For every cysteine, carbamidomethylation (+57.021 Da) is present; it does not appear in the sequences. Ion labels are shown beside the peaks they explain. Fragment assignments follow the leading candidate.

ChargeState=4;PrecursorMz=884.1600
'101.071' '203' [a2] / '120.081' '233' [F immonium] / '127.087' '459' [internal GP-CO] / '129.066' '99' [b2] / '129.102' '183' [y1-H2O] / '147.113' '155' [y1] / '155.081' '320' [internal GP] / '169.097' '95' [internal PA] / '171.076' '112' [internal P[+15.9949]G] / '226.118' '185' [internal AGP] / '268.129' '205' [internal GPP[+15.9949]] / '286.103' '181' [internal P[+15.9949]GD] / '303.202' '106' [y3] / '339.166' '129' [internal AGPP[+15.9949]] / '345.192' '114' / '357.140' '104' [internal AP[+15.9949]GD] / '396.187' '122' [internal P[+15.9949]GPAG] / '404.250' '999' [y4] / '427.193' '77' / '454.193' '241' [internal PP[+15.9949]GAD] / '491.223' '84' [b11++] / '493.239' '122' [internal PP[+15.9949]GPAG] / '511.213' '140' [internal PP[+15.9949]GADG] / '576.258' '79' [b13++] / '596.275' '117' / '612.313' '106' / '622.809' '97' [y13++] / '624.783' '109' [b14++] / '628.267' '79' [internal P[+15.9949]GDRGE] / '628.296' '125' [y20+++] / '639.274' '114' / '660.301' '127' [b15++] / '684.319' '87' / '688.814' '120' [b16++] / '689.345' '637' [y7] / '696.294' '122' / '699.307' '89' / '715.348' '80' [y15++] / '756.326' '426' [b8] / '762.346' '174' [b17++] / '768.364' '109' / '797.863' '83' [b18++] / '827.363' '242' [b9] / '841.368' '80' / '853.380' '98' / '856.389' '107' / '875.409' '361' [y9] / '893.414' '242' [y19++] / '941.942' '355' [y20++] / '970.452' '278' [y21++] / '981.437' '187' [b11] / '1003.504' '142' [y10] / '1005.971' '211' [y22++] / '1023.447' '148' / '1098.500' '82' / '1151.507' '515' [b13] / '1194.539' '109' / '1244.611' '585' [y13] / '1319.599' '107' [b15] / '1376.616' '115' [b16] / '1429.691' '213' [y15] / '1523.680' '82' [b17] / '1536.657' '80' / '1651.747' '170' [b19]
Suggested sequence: GAP[+15.9949]GDRGEAGPP[+15.9949]GPAGFAGPP[+15.9949]GADGQP[+15.9949]GAKGEP[+15.9949]GDTGVK
Match confidence: low

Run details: Organisms in this study: Homo sapiens and Mus musculus. Experimental condition: strain: HEp3; material: tumor xenograft; health: head and neck squamous cell carcinoma; tumor state: proliferative; extract: decellularized ECM-enriched insoluble fraction. Peptides were produced with trypsin as the protease. Which instrument? LTQ Orbitrap Velos.